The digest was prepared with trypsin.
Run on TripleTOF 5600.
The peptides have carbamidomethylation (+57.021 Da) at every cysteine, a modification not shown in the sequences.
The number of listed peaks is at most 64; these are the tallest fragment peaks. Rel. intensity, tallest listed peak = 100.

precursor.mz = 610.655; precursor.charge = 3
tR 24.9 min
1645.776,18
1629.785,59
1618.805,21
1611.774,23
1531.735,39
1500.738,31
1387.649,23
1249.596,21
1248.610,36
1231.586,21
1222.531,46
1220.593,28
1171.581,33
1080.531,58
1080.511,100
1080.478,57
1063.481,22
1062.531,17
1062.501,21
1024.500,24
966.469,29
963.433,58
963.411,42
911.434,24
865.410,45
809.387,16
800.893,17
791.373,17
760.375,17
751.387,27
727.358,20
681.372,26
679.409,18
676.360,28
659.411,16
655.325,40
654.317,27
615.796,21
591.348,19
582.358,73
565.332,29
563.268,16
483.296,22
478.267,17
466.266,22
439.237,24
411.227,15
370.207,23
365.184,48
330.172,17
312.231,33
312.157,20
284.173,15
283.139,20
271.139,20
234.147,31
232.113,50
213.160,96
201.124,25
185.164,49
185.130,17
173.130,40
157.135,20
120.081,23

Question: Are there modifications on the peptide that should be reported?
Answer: Nope.

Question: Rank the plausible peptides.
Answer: {"VLVVGNPANTNCLIMSK": "99%"}

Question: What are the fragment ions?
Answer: a2 (185.164), b2 (213.160), y2 (234.147), internal VGN (271.139), internal NPA (283.139), b3 (312.231), y3 (365.184), internal VVGN (370.207), y4 (478.267), b6-17 (565.332), b6 (582.358), y5 (591.348), y11-18(2+) (615.796), b7 (679.409), y6 (751.387), y15-17(2+) (800.893), y8 (966.469), y9-18 (1062.501), y9-17 (1063.481), y9 (1080.511), y11-17 (1231.586), y11 (1248.610), y14-18 (1500.738)

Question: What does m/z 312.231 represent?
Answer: The peak at m/z 312.231 belongs to b3, i.e. the first 3 residues (VLV), charge 1+.